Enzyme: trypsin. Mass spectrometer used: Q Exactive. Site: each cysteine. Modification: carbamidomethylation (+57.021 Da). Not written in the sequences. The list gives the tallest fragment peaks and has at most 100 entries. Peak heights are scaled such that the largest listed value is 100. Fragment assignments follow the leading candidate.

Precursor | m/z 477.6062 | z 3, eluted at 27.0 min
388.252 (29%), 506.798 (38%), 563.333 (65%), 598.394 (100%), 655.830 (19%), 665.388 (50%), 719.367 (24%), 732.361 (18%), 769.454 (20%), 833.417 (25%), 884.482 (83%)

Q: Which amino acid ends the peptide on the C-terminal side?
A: K (lysine).

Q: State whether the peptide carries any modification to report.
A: Negative.

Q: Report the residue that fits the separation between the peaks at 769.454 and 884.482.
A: Spacing 115.028 -> aspartate (D), residue mass 115.027.

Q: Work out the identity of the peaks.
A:
388.25,y3 +QLK
598.39,y5 +PI
769.45,y7 +GN
884.48,y8 +D
506.80,y9^2+ +K
563.33,y10^2+ +L
665.39,y12^2+ +GF
719.37,b7
833.42,b8 +N

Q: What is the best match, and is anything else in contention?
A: TGFLKDGNPIQLK
Probability: 99%

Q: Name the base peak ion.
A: Peak m/z 598.394 -> y5: the last 5 residues (PIQLK), charge 1+.